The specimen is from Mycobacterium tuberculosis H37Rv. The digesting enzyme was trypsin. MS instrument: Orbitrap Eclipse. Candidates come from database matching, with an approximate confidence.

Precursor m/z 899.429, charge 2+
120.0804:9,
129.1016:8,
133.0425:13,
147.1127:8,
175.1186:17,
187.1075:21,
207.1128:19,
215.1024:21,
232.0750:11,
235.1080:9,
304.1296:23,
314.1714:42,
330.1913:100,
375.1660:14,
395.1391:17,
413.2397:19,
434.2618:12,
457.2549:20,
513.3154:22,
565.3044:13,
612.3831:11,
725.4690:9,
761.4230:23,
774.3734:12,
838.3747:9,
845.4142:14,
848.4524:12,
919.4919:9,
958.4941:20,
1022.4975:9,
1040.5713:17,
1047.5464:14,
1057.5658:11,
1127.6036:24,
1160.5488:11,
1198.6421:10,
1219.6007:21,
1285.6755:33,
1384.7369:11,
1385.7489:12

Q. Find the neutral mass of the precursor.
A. The calculation (m/z − 1.00728) × 2 returns 1796.843 Da.

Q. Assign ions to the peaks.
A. y1 (147.1127), y4 (434.2618), y5 (565.3044), y7 (761.4230), y8 (848.4524), y9 (919.4919), y11 (1047.5464), y13 (1219.6007), b2 (235.1080), b3 (395.1391), y1-H2O (129.1016), a2 (207.1128), Imm-F (120.0804), Imm-C(cam) (133.0425)

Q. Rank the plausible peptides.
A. {"SFC[Carbamidomethyl]ALGDGAASPVMSSIK": "very high, 99%"}
Likely interfering peptide: DVVVVSASGEEIVGPIAR (2+), giving y1 (175.1186), b2 (215.1024), b3 (314.1714), b4 (413.2397), y5 (513.3154), y6 (612.3831), y7 (725.4690), y10 (1040.5713), y11 (1127.6036), y12 (1198.6421), y13 (1285.6755), y14 (1384.7369)